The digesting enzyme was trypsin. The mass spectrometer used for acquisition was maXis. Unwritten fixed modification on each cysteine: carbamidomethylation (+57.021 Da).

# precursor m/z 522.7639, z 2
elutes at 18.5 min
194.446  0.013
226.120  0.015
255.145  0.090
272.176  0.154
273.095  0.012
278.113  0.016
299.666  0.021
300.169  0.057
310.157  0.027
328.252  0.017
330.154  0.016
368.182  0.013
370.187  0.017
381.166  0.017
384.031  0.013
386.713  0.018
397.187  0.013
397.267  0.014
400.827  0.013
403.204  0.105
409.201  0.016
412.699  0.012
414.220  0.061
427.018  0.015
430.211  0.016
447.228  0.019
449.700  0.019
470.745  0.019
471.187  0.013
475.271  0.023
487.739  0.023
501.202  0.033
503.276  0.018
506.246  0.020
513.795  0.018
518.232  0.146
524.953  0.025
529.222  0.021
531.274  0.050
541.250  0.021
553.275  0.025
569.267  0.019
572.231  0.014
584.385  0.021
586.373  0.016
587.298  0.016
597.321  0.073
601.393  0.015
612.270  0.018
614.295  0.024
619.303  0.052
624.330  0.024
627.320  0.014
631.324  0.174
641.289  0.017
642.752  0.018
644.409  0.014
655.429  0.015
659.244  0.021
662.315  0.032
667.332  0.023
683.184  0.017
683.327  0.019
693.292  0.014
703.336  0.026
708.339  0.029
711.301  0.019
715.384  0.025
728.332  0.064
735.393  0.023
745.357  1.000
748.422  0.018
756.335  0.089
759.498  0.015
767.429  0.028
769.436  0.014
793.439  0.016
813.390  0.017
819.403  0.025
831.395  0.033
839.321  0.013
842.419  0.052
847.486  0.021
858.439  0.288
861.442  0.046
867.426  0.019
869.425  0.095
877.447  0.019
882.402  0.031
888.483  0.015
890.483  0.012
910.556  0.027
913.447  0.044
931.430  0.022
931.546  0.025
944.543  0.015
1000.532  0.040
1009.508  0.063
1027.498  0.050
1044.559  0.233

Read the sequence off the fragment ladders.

For precursor m/z 522.7639 and charge 2+: neutral mass 1043.513 Da.

The y ions, taken from the C-terminus, build up from water plus a proton (19.018):
y(n) 403.204: +384.186 = an unread stretch
y(n) 518.232: +115.028 = D
y(n) 631.324: +113.092 = L/I
y(n) 745.357: +114.033 = N
y(n) 858.439: +113.082 = L/I
Last y ion to MH+: 186.08 = W

Start at 1.007 (a proton) and follow the b series from the N-terminus:
b2 300.169: +299.162 = a mass that would fit L/I + W
b3 414.220: +114.051 = N

Result: WLNLD[384.186], incomplete where a mass is shown. L = Leu or Ile.

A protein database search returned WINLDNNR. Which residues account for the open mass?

384.186: NNR, 384.187 by calculation
Peptide mass: 1043.515 Da (calculated).

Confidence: 0.99
What each peak is: 272.18 [a2+]; 300.17 [b2+]; 397.19 [b3-NH3+]; 403.20 [y3+]; 414.22 [b3+]; 501.20 [y4-NH3+]; 518.23 [y4+]; 614.30 [y5-NH3+]; 631.32 [y5+]; 728.33 [y6-NH3+]; 745.36 [y6+]; 858.44 [y7+]